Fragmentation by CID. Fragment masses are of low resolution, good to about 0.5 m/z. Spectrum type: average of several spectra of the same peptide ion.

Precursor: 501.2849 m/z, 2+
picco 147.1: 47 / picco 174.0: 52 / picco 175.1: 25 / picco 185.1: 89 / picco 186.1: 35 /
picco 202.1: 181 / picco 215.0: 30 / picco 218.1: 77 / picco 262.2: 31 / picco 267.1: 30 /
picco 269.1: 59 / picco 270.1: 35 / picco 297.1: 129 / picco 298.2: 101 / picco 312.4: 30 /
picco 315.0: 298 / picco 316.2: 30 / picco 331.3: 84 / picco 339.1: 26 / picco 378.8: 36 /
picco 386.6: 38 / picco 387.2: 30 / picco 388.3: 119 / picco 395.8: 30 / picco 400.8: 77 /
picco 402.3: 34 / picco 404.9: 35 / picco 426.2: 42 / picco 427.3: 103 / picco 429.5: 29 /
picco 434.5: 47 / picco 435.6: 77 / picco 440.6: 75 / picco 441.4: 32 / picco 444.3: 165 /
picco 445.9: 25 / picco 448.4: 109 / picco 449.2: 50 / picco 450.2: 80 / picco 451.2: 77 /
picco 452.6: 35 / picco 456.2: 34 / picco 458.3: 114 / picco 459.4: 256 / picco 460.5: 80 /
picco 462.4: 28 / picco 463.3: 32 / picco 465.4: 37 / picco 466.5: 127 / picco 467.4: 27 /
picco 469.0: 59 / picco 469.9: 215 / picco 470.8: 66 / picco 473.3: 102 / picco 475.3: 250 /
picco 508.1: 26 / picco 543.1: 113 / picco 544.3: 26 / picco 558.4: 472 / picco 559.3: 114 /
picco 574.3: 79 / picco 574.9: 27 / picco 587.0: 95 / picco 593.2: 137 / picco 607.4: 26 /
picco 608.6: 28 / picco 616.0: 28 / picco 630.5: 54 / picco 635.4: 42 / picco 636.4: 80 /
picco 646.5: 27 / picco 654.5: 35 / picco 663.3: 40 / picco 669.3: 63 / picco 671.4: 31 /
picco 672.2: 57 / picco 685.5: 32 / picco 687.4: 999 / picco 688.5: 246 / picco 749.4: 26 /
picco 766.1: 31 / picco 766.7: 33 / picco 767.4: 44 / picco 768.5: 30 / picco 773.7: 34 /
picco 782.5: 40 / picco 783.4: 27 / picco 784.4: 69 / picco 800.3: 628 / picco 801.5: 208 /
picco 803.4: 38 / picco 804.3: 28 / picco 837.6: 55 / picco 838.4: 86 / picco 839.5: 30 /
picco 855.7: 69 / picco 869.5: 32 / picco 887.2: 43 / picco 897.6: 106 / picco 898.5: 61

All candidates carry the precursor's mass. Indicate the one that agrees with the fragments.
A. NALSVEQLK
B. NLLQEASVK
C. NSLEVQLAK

(C)

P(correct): 99%
Peak labels: 147.1 [y1+]; 174.0 [a2+]; 185.1 [b2-NH3+]; 202.1 [b2+]; 218.1 [y2+]; 297.1 [b3-H2O+]; 315.0 [b3+]; 331.3 [y3+]; 426.2 [b4-H2O+]; 427.3 [b4-NH3+]; 444.3 [b4+]; 459.4 [y4+]; 460.5 [y4+ isotope]; 543.1 [b5+]; 558.4 [y5+]; 559.3 [y5+ isotope]; 671.4 [b6+]; 687.4 [y6+]; 688.5 [y6+ isotope]; 767.4 [b7-NH3+]; 782.5 [y7-H2O+]; 784.4 [b7+]; 800.3 [y7+]; 838.4 [b8-NH3+]; 839.5 [b8-NH3+ isotope]; 869.5 [y8-H2O+]